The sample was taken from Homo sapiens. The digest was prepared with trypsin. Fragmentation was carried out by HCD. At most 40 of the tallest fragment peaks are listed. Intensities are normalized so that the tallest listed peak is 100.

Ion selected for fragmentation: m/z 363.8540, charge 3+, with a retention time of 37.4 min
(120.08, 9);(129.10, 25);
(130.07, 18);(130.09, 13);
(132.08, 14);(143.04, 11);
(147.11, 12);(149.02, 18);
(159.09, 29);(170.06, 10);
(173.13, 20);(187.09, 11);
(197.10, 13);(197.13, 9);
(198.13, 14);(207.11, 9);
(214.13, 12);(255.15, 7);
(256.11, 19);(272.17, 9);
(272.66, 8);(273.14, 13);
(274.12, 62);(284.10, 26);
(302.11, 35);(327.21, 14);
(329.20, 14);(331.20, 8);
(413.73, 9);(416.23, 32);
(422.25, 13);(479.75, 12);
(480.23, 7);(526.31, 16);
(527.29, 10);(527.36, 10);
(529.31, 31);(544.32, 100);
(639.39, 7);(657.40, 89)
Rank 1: MN[Deamidated]WLGRPSK
Chance of being right: 0.99
Lower-ranked matches: none in contention
Chemical formula: C48H76N14O13S
Calculated mass: 1088.5437 Da
Mass error: -3.2 ppm
Intensity explained: 59%
From protein: Ras-related protein Rab-40A (RAB40A, Q8WXH6)
Stretches of unproven order: M1-N2, G5-R6, P7-S8
Peak annotations: y5 at 544.32; y6 at 657.40; int N[Deamidated]W-CO at 274.12; int N[Deamidated]W at 302.11; imm W at 159.09; y1-H2O at 129.10; y5-H2O at 526.31; y6 2+ at 329.20; int LGR at 327.21; y7 2+ at 422.25; y1-NH3 at 130.09; y1 at 147.11; int GR at 214.13; y5-NH3 at 527.29; y7-NH3 2+ at 413.73; y3 at 331.20; y5 2+ at 272.66; y6-H2O at 639.39